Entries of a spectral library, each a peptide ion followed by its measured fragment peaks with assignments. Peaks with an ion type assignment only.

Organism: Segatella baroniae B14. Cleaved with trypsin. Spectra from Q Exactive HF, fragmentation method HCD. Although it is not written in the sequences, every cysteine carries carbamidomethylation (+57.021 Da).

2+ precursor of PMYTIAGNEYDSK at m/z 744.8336
104.053	3	immonium M
129.102	10	y(1)-H2O
130.087	4	y(1)-NH3
136.076	17	immonium Y
147.113	6	y(1)
172.072	2	int GN
187.144	3	int TI-CO
197.128	3	int TI-H2O
201.105	100	a(2)
215.138	3	int TI
216.134	4	y(2)-H2O
229.100	96	b(2)
234.145	30	y(2)
237.123	4	int YT-CO
243.108	2	int AGN
244.092	3	int NE
247.107	4	int YT-H2O
265.118	7	int YT
267.116	6	int MY-CO
295.111	3	int MY
301.114	5	int GNE
331.161	2	y(3)-H2O
349.172	15	y(3)
360.193	6	int YTI-H2O
364.168	3	a(3)
372.150	6	int AGNE
378.147	5	int MYT-H2O
378.202	2	int YTI
392.163	36	b(3)
396.157	5	int MYT
407.154	2	int NEY
464.177	2	int GNEY
465.219	5	a(4)
475.201	40	b(4)-H2O
493.211	28	b(4)
512.235	22	y(4)
578.300	5	a(5)
588.285	11	b(5)-H2O
606.297	4	b(5)
621.783	2	y(11)-H2O++
623.268	3	y(5)-H2O
641.278	9	y(5)
649.334	2	a(6)
659.322	3	b(6)-H2O
677.334	3	b(6)
735.832	3	precursor-H2O++
755.318	8	y(6)
794.331	3	y(7)-H2O
795.316	3	y(7)-NH3
812.342	49	y(7)
865.370	5	y(8)-H2O
866.360	4	y(8)-NH3
883.379	78	y(8)
978.458	2	y(9)-H2O
996.462	31	y(9)
1079.506	3	y(10)-H2O
1097.510	37	y(10)
1242.565	5	y(11)-H2O
1260.574	43	y(11)
1391.615	12	y(12)
Probability: 0.99

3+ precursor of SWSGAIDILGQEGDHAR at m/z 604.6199
129.066	3	int GA
145.061	7	int SG
157.134	6	int AI-CO
159.092	33	immonium W
175.119	11	y(1)
185.129	3	int AI
186.088	3	int GQ
198.087	3	int SGA-H2O
201.122	10	int ID-CO
216.096	18	int SGA
229.118	10	int ID
242.150	4	int GAI
246.124	66	a(2)
246.154	5	y(2)
274.118	33	b(2)
300.156	6	int AID
329.184	7	int SGAI
342.204	6	int IDI
357.178	10	int GAID
383.215	33	y(3)
426.196	12	y(8)-H2O++
435.195	7	y(8)++
471.198	3	b(5)-H2O
491.738	13	y(9)++
498.241	3	y(4)
548.281	4	y(10)++
555.264	22	y(5)
662.335	6	y(12)++
666.292	5	y(6)-H2O
684.305	21	y(6)
769.880	7	y(15)++
795.342	5	y(7)-NH3
812.367	14	y(7)
852.361	11	y(8)-NH3
869.385	100	y(8)
965.443	6	y(9)-NH3
982.470	62	y(9)
1095.555	17	y(10)
1210.580	27	y(11)
Probability: 0.90

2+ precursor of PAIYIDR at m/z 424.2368
70.066	100	immonium P
86.097	21	immonium L/I
112.087	1	immonium R-NH3
136.076	6	immonium Y
141.102	44	a(2)
157.134	3	int AI-CO
158.092	3	y(1)-NH3
169.097	57	b(2)
175.119	28	y(1)
185.128	2	int AI
249.159	5	int IY-CO
273.119	5	y(2)-NH3
277.154	4	int IY
282.181	6	b(3)
290.146	3	y(2)
348.191	2	int AIY
386.205	4	y(3)-NH3
392.183	1	int YID
403.230	9	y(3)
549.265	3	y(4)-NH3
566.293	33	y(4)
679.377	27	y(5)
750.414	24	y(6)
Probability: 0.99

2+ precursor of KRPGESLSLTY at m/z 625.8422
102.056	16	immonium E
136.076	70	immonium Y
182.081	62	y(1)
265.118	19	y(2)-H2O
268.177	17	b(2)-NH3
283.129	100	y(2)
285.202	18	b(2)
330.166	13	int ESL
419.232	20	b(8)-H2O++
428.238	26	b(8)++
475.775	17	b(9)-H2O++
476.273	19	b(9)-NH3++
484.781	27	b(9)++
526.300	17	b(10)-H2O++
526.796	25	b(10)-NH3++
535.306	31	b(10)++
568.329	15	b(5)
616.842	19	precursor-H2O++
740.446	13	a(7)
768.440	22	b(7)
855.472	28	b(8)
940.558	48	a(9)
968.556	58	b(9)
1051.597	14	b(10)-H2O
Probability: 0.99